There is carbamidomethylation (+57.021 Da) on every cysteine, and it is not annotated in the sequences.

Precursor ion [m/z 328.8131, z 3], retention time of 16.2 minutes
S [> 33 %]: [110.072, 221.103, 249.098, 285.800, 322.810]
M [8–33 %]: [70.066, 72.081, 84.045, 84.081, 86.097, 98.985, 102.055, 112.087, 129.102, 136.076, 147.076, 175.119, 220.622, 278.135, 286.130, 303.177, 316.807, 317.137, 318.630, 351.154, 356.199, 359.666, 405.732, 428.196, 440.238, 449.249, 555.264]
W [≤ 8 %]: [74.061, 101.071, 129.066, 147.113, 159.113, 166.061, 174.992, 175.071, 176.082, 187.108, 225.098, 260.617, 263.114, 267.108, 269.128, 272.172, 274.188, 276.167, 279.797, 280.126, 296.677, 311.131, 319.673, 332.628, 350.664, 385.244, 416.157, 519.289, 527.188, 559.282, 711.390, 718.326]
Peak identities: {"y1 +R": 175.119, "y2 +Q": 303.177, "y3 +H": 440.238, "y3(2+)": 220.622, "y4 +D": 555.264, "y4(2+)": 278.135, "y5 +Y": 718.326, "y5(2+)": 359.666, "y6(2+) +H": 428.196, "y6(3+)": 285.800, "b2 +EH": 267.108, "y4-H2O(2+)": 269.128, "y5-H2O(2+)": 350.664, "y5-NH3(2+)": 351.154, "b2-H2O": 249.098, "b4-H2O": 527.188, "b5-H2O(2+)": 332.628, "a1": 102.055, "precursor-H2O(3+)": 322.810, "internal HYD": 416.157, "E-H2O immonium": 84.045, "Q immonium": 101.071, "H immonium": 110.072, "R-NH3 immonium": 112.087, "Y immonium": 136.076}
Candidate: EHYDHQR (almost certain, 99%)
Modifications: none
Calculated monoisotopic mass: 983.4209 Da
Matched intensity: 58%
Bond coverage: 6 of 6
Source protein: 2-(3-amino-3-carboxypropyl)histidine synthase subunit 1 (DPH1, Q9BZG8)
Location: 261-267
Species: Homo sapiens
Residues whose order the peaks leave open: none

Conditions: The biological material was derived from Homo sapiens. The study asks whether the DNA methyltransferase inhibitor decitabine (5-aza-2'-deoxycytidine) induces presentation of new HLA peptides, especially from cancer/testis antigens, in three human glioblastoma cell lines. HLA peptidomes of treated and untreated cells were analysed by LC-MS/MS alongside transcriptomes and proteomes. Sample conditions: material: glioblastoma cell line cells. Method used for fragmentation: HCD.